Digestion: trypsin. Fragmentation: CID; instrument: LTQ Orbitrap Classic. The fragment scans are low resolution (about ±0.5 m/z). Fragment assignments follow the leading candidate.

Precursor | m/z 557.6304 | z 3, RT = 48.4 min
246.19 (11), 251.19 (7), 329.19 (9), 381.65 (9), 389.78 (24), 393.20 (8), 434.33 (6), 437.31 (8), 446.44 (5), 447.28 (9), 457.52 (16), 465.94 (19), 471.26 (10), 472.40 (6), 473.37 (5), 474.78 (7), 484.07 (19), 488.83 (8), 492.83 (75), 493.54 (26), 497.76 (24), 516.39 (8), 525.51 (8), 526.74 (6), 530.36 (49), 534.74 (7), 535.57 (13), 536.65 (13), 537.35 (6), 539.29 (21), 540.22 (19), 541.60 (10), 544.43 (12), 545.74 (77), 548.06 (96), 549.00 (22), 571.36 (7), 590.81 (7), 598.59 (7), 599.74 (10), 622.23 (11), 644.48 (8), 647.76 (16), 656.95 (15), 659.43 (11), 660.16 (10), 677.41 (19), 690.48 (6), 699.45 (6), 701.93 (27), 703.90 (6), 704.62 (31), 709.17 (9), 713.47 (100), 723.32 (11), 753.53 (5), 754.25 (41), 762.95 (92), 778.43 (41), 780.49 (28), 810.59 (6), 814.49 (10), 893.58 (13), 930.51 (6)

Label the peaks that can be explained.
246.19: y2, 530.36: y5, 677.41: y6, 778.43: y7, 389.78: y7(2+), 446.44: y8(2+), 474.78: y9(2+), 525.51: y10(2+), 251.19: b2, 622.23: b5, 723.32: b6, 780.49: b7, 893.58: b8, 447.28: b8(2+), 497.76: b9(2+), 571.36: b10(2+), 599.74: b11(2+), 656.95: b12(2+), 713.47: b13(2+), 762.95: b14(2+), 659.43: y6-H2O, 930.51: y9-H2O, 516.39: y10-H2O(2+), 488.83: b9-H2O(2+), 590.81: b11-H2O(2+), 704.62: b13-H2O(2+)

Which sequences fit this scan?
#1 HILEETGLTM[+15.9949]GNIVK - 99%